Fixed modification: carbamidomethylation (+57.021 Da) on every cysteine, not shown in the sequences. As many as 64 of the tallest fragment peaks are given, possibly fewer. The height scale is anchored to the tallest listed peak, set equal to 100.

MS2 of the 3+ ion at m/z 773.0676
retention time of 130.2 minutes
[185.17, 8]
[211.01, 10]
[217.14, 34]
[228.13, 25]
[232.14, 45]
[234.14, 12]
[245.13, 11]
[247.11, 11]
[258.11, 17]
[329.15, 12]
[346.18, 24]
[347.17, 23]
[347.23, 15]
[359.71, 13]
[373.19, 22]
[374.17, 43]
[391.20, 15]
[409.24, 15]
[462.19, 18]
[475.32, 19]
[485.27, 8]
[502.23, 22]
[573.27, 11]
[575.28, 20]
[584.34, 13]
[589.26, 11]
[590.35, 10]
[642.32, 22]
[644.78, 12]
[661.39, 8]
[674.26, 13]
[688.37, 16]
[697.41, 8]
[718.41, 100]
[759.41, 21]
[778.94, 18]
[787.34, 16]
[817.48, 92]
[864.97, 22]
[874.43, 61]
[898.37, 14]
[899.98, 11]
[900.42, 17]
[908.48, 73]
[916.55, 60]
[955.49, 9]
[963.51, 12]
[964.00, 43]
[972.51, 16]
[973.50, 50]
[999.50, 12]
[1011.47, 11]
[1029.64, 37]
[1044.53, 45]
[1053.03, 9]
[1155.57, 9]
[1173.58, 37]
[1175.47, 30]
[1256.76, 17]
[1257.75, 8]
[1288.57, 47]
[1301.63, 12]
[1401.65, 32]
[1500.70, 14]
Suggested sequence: (pyro)-QYVQSGDYHNILVVGADKLSK
Confidence: 99%
Modified residues: cyclisation to pyroglutamate on the N-terminus; Formula: C104H161N27O33; Precursor mass error: +2.6 ppm; Bonds covered: 16 of 20; Source protein: Beta-ketoacyl-[acyl-carrier-protein] synthase III (fabH, P68795); Position in protein: 124-144; Precursor neutral mass: 2316.181 Da; Residues whose order the peaks leave open: Q1-V3, G6-D7, S20-K21
Ion assignments:
[185.17, 8] ?
[211.01, 10] ?
[217.14, 34] ?
[228.13, 25] int(VQ)
[232.14, 45] ?
[234.14, 12] y2
[245.13, 11] ?
[247.11, 11] a2
[258.11, 17] ?
[329.15, 12] ?
[346.18, 24] a3
[347.17, 23] ?
[347.23, 15] y3
[359.71, 13] y7^2+
[373.19, 22] ?
[374.17, 43] b3
[391.20, 15] int(YVQ)
[409.24, 15] y8^2+
[462.19, 18] ?
[475.32, 19] y4
[485.27, 8] ?
[502.23, 22] b4
[573.27, 11] ?
[575.28, 20] ?
[584.34, 13] ?
[589.26, 11] b5
[590.35, 10] y5
[642.32, 22] ?
[644.78, 12] b11^2+
[661.39, 8] y6
[674.26, 13] ?
[688.37, 16] ?
[697.41, 8] y13^2+
[718.41, 100] y7
[759.41, 21] ?
[778.94, 18] y14^2+
[787.34, 16] ?
[817.48, 92] y8
[864.97, 22] y16^2+
[874.43, 61] ?
[898.37, 14] ?
[899.98, 11] ?
[900.42, 17] ?
[908.48, 73] y17^2+
[916.55, 60] y9
[955.49, 9] ?
[963.51, 12] y18-H2O^2+
[964.00, 43] y18-NH3^2+
[972.51, 16] y18^2+
[973.50, 50] ?
[999.50, 12] ?
[1011.47, 11] ?
[1029.64, 37] y10
[1044.53, 45] ?
[1053.03, 9] ?
[1155.57, 9] ?
[1173.58, 37] ?
[1175.47, 30] b10
[1256.76, 17] y12
[1257.75, 8] ?
[1288.57, 47] b11
[1301.63, 12] ?
[1401.65, 32] b12
[1500.70, 14] ?

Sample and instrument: Sample species: Staphylococcus aureus. Conditions of this sample: material: cytoplasmic proteins; method: label-free nanoLC-MS/MS. Protein cleavage by trypsin.